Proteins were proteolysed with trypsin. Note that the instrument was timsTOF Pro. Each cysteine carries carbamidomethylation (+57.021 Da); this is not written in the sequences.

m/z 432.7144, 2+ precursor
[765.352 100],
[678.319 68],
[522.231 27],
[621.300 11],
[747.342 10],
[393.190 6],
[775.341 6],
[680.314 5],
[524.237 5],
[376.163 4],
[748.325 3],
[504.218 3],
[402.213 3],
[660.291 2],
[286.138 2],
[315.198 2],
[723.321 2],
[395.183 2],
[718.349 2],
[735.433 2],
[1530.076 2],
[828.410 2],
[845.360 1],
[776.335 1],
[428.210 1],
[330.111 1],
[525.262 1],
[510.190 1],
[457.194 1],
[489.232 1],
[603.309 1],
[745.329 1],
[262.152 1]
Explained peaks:
262.152 → y2
393.190 → y3
522.231 → y4
621.300 → y5
678.319 → y6
765.352 → y7
376.163 → y3-NH3
504.218 → y4-H2O
747.342 → y7-H2O
748.325 → y7-NH3
286.138 → int. GVE
Candidates, best first:
1. VSGVEMSR (very high)
Mods: none
Calculated mass: 863.4171 Da
Error: -3.3 ppm
Intensity explained: 84%
Precursor neutral mass: 863.414 Da
Residues the ladder does not order: S7-R8